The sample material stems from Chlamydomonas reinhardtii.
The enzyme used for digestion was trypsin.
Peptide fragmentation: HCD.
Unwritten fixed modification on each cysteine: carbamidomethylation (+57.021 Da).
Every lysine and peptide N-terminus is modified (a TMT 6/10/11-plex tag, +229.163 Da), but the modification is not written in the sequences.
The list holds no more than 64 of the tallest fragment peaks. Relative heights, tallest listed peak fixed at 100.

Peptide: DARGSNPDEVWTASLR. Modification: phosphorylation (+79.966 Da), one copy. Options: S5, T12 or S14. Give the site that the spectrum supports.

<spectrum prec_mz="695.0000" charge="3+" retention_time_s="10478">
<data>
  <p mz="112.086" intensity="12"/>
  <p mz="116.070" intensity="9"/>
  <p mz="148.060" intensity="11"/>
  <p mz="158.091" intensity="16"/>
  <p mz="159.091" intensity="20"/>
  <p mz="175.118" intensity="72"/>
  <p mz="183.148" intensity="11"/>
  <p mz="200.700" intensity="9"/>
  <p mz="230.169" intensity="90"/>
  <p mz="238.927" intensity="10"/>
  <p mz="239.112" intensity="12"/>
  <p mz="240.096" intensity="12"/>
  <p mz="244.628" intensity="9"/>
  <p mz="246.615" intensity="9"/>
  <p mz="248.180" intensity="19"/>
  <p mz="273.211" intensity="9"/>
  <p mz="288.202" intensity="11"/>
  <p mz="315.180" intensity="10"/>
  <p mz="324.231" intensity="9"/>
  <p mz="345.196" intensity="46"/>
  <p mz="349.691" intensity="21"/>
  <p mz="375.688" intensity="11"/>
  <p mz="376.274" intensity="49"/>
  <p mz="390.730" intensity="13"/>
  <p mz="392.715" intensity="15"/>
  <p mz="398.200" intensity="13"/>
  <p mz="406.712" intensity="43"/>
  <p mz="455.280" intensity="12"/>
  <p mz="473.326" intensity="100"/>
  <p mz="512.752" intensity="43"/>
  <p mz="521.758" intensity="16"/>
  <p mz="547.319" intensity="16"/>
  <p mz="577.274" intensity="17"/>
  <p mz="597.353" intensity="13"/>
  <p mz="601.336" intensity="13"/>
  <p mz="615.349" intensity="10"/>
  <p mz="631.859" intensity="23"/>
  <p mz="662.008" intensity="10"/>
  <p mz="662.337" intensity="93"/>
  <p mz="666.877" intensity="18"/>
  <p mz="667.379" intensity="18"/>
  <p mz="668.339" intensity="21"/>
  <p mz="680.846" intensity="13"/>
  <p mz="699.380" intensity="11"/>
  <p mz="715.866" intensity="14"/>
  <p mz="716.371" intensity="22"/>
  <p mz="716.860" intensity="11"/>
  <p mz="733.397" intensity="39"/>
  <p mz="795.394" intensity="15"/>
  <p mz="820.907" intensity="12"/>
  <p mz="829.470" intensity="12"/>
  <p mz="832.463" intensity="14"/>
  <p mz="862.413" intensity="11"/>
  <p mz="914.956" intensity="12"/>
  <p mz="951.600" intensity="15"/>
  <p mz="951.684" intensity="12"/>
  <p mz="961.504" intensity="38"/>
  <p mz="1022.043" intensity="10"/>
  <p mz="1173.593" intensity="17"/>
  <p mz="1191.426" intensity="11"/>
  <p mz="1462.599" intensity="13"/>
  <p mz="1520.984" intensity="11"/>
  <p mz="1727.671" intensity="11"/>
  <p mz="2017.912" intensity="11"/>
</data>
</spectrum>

The peptide is DARGS(ph)NPDEVWTASLR; the site is S5. A fit to y6 at 733.397, y8 at 961.504 and y10 at 1173.593 is obtained with S5 and not with T12. Modification at S5 explains y6 at 733.397, y8 at 961.504 and y10 at 1173.593; modification at S14 does not.

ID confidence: firm
Peak labels: 112.086 imm. R-NH3, 158.091 y1-NH3, 159.091 imm. W, 175.118 y1, 230.169 whole tag, 288.202 y2, 315.180 b4^2, 345.196 b1, 349.691 b5-H3PO4^2, 406.712 b6-H3PO4^2, 512.752 b8-H3PO4^2, 547.319 y5, 577.274 b9-H3PO4^2, 662.337 precursor-H3PO4^3, 716.371 y6-NH3, 733.397 y6, 820.907 y15-H3PO4^2, 832.463 y7, 961.504 y8, 1173.593 y10